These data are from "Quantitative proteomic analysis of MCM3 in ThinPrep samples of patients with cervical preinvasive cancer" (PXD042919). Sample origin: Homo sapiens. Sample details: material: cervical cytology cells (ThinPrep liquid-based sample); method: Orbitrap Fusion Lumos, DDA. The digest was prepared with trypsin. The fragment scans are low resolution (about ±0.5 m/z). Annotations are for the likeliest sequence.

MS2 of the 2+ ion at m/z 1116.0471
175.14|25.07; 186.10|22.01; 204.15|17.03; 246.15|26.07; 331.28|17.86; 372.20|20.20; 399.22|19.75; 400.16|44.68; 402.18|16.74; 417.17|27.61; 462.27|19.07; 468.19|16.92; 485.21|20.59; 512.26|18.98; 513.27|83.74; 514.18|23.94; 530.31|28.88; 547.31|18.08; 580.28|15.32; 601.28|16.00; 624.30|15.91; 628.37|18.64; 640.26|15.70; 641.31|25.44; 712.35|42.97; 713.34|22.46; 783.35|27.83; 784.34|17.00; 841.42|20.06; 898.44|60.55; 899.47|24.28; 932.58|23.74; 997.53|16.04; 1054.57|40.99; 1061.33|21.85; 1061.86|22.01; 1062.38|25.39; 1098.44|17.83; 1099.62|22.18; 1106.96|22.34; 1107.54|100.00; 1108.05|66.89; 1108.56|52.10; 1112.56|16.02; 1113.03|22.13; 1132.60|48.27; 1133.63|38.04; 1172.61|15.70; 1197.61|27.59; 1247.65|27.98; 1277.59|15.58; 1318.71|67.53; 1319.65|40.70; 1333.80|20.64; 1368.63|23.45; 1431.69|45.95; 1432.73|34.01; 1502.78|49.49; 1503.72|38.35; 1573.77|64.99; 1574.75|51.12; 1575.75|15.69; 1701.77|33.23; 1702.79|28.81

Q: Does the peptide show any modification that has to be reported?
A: None.

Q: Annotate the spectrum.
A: {"204.15": "a2", "331.28": "y3", "399.22": "b4-H2O", "400.16": "b4-NH3", "417.17": "b4", "462.27": "y4", "512.26": "b5-H2O", "513.27": "b5-NH3", "514.18": "b5-NH3 isotope", "530.31": "b5", "624.30": "y11++", "640.26": "b6-H2O", "641.31": "b6-NH3", "712.35": "b7-NH3", "713.34": "b7-NH3 isotope", "783.35": "b8-NH3", "784.34": "b8-NH3 isotope", "932.58": "y8", "1099.62": "b11", "1107.54": "p-H2O++", "1132.60": "y10", "1133.63": "y10 isotope", "1247.65": "y11", "1318.71": "y12", "1319.65": "y12 isotope", "1431.69": "y13", "1432.73": "y13 isotope", "1502.78": "y14", "1503.72": "y14 isotope", "1573.77": "y15", "1574.75": "y15 isotope", "1701.77": "y16", "1702.79": "y16 isotope"}

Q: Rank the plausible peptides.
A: QCANLQAAIADAEQRGEMALK, probability 0.99

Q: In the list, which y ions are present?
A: y3, y4, y8, y10, y11, y12, y13, y14, y15 and y16.